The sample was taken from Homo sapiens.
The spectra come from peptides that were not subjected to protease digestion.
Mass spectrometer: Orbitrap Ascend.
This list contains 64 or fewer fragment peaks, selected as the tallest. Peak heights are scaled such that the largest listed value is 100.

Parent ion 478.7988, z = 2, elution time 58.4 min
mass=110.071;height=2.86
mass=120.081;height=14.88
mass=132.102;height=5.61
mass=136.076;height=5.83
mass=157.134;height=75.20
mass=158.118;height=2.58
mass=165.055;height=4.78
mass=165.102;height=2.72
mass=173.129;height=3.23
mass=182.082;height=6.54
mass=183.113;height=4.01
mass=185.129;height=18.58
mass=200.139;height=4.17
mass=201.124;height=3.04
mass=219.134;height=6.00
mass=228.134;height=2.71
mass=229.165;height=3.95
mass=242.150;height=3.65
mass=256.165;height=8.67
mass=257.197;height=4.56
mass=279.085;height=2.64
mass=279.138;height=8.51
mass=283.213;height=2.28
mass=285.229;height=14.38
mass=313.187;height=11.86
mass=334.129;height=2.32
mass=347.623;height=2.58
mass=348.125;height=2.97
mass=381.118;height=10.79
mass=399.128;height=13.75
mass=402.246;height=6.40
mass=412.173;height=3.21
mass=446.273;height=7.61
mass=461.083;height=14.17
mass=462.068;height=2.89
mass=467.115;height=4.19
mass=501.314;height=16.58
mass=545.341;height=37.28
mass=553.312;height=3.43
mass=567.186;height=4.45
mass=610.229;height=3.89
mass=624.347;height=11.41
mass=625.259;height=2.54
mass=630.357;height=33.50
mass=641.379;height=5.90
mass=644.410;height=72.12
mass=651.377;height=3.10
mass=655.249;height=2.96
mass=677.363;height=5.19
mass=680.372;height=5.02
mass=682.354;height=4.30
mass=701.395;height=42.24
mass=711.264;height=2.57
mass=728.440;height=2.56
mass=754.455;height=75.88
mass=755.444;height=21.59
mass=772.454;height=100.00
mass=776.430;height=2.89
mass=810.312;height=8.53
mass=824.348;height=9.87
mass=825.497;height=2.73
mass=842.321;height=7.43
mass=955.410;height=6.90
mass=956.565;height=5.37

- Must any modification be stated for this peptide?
  None to report.

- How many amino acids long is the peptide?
  Residues: 9.

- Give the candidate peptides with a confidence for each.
  AIQVVRSAL, secure

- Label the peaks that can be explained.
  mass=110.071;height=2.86 [?]
mass=120.081;height=14.88 [?]
mass=132.102;height=5.61 [y1]
mass=136.076;height=5.83 [?]
mass=157.134;height=75.20 [a2]
mass=158.118;height=2.58 [?]
mass=165.055;height=4.78 [?]
mass=165.102;height=2.72 [?]
mass=173.129;height=3.23 [?]
mass=182.082;height=6.54 [?]
mass=183.113;height=4.01 [?]
mass=185.129;height=18.58 [b2]
mass=200.139;height=4.17 [internal QV-CO]
mass=201.124;height=3.04 [?]
mass=219.134;height=6.00 [?]
mass=228.134;height=2.71 [internal QV]
mass=229.165;height=3.95 [?]
mass=242.150;height=3.65 [internal IQ]
mass=256.165;height=8.67 [?]
mass=257.197;height=4.56 [?]
mass=279.085;height=2.64 [?]
mass=279.138;height=8.51 [?]
mass=283.213;height=2.28 [?]
mass=285.229;height=14.38 [?]
mass=313.187;height=11.86 [b3]
mass=334.129;height=2.32 [?]
mass=347.623;height=2.58 [?]
mass=348.125;height=2.97 [?]
mass=381.118;height=10.79 [?]
mass=399.128;height=13.75 [?]
mass=402.246;height=6.40 [?]
mass=412.173;height=3.21 [?]
mass=446.273;height=7.61 [y4]
mass=461.083;height=14.17 [?]
mass=462.068;height=2.89 [?]
mass=467.115;height=4.19 [?]
mass=501.314;height=16.58 [?]
mass=545.341;height=37.28 [y5]
mass=553.312;height=3.43 [?]
mass=567.186;height=4.45 [?]
mass=610.229;height=3.89 [?]
mass=624.347;height=11.41 [?]
mass=625.259;height=2.54 [?]
mass=630.357;height=33.50 [?]
mass=641.379;height=5.90 [?]
mass=644.410;height=72.12 [y6]
mass=651.377;height=3.10 [?]
mass=655.249;height=2.96 [?]
mass=677.363;height=5.19 [?]
mass=680.372;height=5.02 [?]
mass=682.354;height=4.30 [?]
mass=701.395;height=42.24 [?]
mass=711.264;height=2.57 [?]
mass=728.440;height=2.56 [?]
mass=754.455;height=75.88 [b7]
mass=755.444;height=21.59 [y7-NH3]
mass=772.454;height=100.00 [?]
mass=776.430;height=2.89 [?]
mass=810.312;height=8.53 [?]
mass=824.348;height=9.87 [?]
mass=825.497;height=2.73 [b8]
mass=842.321;height=7.43 [?]
mass=955.410;height=6.90 [?]
mass=956.565;height=5.37 [?]
Probable second peptide in the scan: ALAAEVNRL (2+, m/z 478.78): b3 (256.165), y3 (402.246), y4 (501.314), y5 (630.357), y6 (701.395)